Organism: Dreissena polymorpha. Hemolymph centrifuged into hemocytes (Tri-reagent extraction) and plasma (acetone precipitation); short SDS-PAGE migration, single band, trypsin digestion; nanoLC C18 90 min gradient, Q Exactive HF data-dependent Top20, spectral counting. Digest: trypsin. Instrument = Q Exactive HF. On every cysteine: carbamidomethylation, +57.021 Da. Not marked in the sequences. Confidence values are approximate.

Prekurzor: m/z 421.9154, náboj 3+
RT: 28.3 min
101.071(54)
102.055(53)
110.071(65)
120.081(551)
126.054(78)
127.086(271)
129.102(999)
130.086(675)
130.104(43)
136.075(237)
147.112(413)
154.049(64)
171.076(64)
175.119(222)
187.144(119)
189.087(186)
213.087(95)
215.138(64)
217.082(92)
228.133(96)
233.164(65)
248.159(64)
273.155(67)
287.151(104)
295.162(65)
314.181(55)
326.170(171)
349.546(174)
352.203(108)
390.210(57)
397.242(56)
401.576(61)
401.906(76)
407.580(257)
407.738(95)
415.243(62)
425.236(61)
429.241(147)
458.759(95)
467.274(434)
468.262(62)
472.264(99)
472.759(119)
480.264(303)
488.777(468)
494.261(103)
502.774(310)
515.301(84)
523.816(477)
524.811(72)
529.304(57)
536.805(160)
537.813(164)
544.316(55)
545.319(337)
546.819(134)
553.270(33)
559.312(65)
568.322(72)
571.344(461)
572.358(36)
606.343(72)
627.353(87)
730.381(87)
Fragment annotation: 147.11 -> y1+, 295.16 -> b4++, 429.24 -> b6++, 502.77 -> b7++, 559.31 -> b8++, 129.10 -> y1-H2O+, 130.09 -> y1-NH3+, 472.26 -> y7-NH3++, 287.15 -> b2-NH3+, 494.26 -> b7-NH3++, 102.06 -> immonium E, 120.08 -> immonium F, 130.10 -> y1-H2O+ 13C
Possible peptides:
  FRERPK(+43.01)FIK 90%
Modifications: carbamylation on K6
Formula: C59H94N18O13
Calculated mass: 1262.7248 Da
Explained intensity: 34%
Backbone bonds with an ion: 4 of 8
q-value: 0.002